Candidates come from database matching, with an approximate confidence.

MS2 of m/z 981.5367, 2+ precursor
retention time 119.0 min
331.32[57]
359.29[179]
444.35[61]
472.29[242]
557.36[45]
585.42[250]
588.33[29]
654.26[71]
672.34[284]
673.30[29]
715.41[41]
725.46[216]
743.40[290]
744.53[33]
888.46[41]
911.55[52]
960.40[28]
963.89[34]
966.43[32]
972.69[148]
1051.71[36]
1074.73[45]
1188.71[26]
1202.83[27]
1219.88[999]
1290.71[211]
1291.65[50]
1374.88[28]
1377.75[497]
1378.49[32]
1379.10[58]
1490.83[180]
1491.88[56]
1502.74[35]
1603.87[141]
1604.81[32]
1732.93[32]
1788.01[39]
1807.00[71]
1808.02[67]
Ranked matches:
1) (tmt)-ELISAPAYNSVQWVR (prob. 99%)
Modifications: a TMT 6/10/11-plex tag on the N-terminus | Formula: C87[13C]4H141N22[15N]O25 | Theoretical neutral mass: 1961.0574 Da | Mass error: +0.8 ppm | Intensity explained: 91% | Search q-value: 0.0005 | Source protein: Narbonolide/10-deoxymethynolide synthase PikA1 (PAPYR_8948, A0ABQ8U9J5) | Residues: 2041-2055 | Organism: Paratrimastix pyriformis | Neutral mass: 1961.059 Da
Ion assignments: 588.33 (y4) | 888.46 (y7) | 1051.71 (y8) | 1219.88 (y10) | 1290.71 (y11) | 1377.75 (y12) | 1490.83 (y13) | 1603.87 (y14) | 359.29 (b1) | 472.29 (b2) | 585.42 (b3) | 672.34 (b4) | 743.40 (b5) | 911.55 (b7) | 1074.73 (b8) | 1188.71 (b9) | 1374.88 (b11) | 1502.74 (b12) | 1788.01 (b14) | 725.46 (b5-H2O) | 331.32 (a1) | 444.35 (a2) | 557.36 (a3) | 715.41 (a5) | 972.69 (precursor-H2O²⁺) | 673.30 (b4+i) | 744.53 (b5+i) | 1291.65 (y11+i) | 1491.88 (y13+i) | 1604.81 (y14+i)

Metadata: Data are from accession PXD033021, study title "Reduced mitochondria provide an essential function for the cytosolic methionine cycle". The sample material stems from Paratrimastix pyriformis. The sample: material: cells; tmt channels: differential centrifugation subcellular fractions (LOPIT). Proteins were subjected to digestion with trypsin. Instrument used: Orbitrap Fusion. Fragmentation used: CID. Fragments were measured at unit resolution, so match them within 0.5 m/z.